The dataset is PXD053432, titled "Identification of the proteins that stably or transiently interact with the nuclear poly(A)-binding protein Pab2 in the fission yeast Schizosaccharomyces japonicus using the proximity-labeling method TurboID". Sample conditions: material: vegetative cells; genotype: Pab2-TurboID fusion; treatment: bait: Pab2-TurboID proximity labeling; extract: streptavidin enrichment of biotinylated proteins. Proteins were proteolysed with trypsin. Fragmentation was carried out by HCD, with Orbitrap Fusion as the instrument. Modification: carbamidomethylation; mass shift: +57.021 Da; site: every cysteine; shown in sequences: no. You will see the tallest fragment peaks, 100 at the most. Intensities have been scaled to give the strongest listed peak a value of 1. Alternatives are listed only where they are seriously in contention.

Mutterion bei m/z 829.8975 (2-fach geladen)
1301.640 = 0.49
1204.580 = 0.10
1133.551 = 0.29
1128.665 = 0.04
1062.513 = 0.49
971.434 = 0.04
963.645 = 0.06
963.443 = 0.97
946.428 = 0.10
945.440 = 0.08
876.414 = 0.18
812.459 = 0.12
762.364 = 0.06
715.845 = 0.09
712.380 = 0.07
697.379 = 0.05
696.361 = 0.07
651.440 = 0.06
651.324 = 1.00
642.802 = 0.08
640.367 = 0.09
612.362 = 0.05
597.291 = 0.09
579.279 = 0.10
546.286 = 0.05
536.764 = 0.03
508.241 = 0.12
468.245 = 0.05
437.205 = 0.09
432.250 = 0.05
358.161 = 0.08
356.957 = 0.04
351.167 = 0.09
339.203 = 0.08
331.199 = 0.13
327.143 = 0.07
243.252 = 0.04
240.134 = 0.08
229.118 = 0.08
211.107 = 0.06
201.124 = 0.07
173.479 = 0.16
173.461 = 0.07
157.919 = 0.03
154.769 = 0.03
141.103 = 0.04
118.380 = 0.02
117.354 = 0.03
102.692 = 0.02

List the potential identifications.
EVEPAAVSNSENTPSK
P(correct): 99%

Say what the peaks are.
331.199 -> y3+, 432.250 -> y4+, 546.286 -> y5+, 762.364 -> y7+, 876.414 -> y8+, 963.443 -> y9+, 1062.513 -> y10+, 1133.551 -> y11+, 1204.580 -> y12+, 1301.640 -> y13+, 651.324 -> y13++, 715.845 -> y14++, 229.118 -> b2+, 358.161 -> b3+, 597.291 -> b6+, 696.361 -> b7+, 945.440 -> y9-H2O+, 642.802 -> y13-NH3++, 211.107 -> b2-H2O+, 437.205 -> b4-H2O+, 508.241 -> b5-H2O+, 579.279 -> b6-H2O+, 201.124 -> a2+, 240.134 -> internal-PAA, 339.203 -> internal-PAAV

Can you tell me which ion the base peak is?
The signal at m/z 651.324 corresponds to y13++, namely the last 13 residues (PAAVSNSENTPSK), charge 2+.